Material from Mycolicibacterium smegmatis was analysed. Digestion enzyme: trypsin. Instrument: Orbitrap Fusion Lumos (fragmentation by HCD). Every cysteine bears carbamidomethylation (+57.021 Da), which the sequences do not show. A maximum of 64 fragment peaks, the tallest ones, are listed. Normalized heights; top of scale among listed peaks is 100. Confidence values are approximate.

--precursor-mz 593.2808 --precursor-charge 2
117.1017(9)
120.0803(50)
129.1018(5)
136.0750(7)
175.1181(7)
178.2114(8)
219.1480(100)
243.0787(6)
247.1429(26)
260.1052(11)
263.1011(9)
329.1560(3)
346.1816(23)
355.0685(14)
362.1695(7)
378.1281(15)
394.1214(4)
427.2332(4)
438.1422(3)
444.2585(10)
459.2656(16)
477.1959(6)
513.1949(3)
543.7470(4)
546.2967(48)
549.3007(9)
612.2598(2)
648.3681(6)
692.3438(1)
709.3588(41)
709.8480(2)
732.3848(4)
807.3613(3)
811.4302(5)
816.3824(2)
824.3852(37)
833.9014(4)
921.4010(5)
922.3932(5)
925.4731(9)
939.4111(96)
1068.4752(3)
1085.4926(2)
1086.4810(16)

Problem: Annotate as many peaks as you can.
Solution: 175.1181 = y1 +R, 346.1816 = y3 +GN, 459.2656 = y4 +L, 546.2967 = y5 +S, 709.3588 = y6 +Y, 824.3852 = y7 +D, 939.4111 = y8 +D, 1086.4810 = y9 +F, 543.7470 = y9²⁺, 247.1429 = b2 +VF, 362.1695 = b3 +D, 477.1959 = b4 +D, 329.1560 = y3-NH3, 807.3613 = y7-NH3, 921.4010 = y8-H2O, 922.3932 = y8-NH3, 1068.4752 = y9-H2O, 219.1480 = a2, 263.1011 = int(FD), 378.1281 = int(FDD), 394.1214 = int(DDY), 120.0803 = F immonium, 136.0750 = Y immonium

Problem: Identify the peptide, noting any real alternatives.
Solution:
* VFDDYSLGNR (prob. 99%)

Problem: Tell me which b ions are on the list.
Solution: b2, b3 and b4.

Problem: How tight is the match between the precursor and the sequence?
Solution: The theoretical m/z is 593.2804, which gives an error of +0.7 ppm.